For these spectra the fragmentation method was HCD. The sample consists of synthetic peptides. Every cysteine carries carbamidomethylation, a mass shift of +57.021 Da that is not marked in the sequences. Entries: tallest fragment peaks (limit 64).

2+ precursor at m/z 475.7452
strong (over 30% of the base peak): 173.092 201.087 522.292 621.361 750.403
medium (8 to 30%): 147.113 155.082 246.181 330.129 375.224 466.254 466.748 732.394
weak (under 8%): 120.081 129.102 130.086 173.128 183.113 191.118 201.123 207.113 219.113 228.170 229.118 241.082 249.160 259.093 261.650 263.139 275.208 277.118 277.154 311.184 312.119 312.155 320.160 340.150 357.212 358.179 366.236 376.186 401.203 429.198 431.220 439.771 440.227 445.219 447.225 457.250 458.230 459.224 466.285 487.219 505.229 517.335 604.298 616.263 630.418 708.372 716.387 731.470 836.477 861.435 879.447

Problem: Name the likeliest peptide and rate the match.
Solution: AEEVFEVK 99%

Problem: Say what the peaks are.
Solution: 147.113 y1, 246.181 y2, 375.224 y3, 522.292 y4, 261.650 y4²⁺, 621.361 y5, 311.184 y5²⁺, 750.403 y6, 879.447 y7, 440.227 y7²⁺, 201.087 b2, 330.129 b3, 429.198 b4, 129.102 y1-H2O, 130.086 y1-NH3, 228.170 y2-H2O, 357.212 y3-H2O, 732.394 y6-H2O, 861.435 y7-H2O, 431.220 y7-H2O²⁺, 312.119 b3-H2O, 173.092 a2, 401.203 a4, 201.123 internal-EV-CO, 229.118 internal-EV, 241.082 internal-EE-H2O, 259.093 internal-EE, 277.118 internal-FE, 376.186 internal-EVF, 505.229 internal-EEVF, 120.081 Imm-F